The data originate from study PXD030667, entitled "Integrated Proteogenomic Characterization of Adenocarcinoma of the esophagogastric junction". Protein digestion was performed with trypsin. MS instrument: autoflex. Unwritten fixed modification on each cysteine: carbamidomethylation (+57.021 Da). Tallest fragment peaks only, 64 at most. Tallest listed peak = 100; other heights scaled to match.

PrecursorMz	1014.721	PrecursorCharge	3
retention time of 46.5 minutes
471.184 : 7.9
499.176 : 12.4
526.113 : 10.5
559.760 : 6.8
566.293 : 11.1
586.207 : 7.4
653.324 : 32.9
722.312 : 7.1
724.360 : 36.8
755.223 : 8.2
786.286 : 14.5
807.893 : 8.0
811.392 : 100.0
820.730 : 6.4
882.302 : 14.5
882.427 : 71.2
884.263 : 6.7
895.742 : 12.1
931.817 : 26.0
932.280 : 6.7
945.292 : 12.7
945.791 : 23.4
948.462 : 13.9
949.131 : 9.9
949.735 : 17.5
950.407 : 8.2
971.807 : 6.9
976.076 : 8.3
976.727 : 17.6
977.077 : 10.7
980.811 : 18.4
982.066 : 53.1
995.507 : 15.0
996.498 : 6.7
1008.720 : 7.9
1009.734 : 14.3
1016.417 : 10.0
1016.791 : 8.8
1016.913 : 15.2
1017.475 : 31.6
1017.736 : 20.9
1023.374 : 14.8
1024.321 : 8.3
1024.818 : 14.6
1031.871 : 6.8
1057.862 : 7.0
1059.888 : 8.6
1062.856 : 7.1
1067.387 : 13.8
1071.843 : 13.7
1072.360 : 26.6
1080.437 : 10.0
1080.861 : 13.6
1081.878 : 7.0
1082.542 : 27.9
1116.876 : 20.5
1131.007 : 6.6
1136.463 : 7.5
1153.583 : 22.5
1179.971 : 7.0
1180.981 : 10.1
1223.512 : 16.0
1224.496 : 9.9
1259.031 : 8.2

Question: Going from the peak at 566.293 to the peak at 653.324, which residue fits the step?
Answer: Peak-to-peak difference 87.031; matches serine (S), residue mass 87.032.

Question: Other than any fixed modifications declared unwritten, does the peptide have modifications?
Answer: Yes, the peptide is modified: phosphorylation on S2 and phosphorylation on S10.

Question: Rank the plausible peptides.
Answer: DS(+79.97)QDASAEQS(+79.97)DHDDEVASLASASGGFGTK (probable, 95%)

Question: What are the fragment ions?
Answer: 499.176 b_5-H3PO4; 526.113 b_4; 566.293 y_6; 586.207 b_6-H3PO4; 653.324 y_7; 724.360 y_8; 755.223 b_7; 786.286 b_8-H3PO4; 811.392 y_9; 882.427 y_10; 884.263 b_8; 895.742 b_15²⁺; 931.817 b_17-H3PO4²⁺; 945.292 b_16²⁺; 945.791 b_16²⁺+i; 971.807 b_17-H2O²⁺; 980.811 b_17²⁺; 982.066 parent-H3PO4³⁺; 995.507 y_11; 1008.720 parent-H2O³⁺; 1024.321 b_18²⁺; 1024.818 b_18²⁺+i; 1031.871 b_19-H3PO4²⁺; 1067.387 b_20-H3PO4²⁺; 1071.843 b_19-H2O²⁺; 1072.360 b_19-NH3²⁺; 1080.861 b_19²⁺; 1082.542 y_12; 1131.007 y_23-H3PO4²⁺; 1153.583 y_13; 1179.971 y_23²⁺; 1223.512 y_24²⁺; 1259.031 y_25²⁺

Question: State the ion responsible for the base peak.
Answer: Peak at m/z 811.392, assigned y_9: the last 9 residues (SASGGFGTK), charge 1+.

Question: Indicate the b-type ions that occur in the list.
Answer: b4, b7, b8, b15, b16, b17, b18 and b19.

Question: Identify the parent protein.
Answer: Enhancer of mRNA-decapping protein 4 (EDC4, Q6P2E9), residues 870 to 898.

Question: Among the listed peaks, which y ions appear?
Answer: y6, y7, y8, y9, y10, y11, y12, y13, y23, y24 and y25.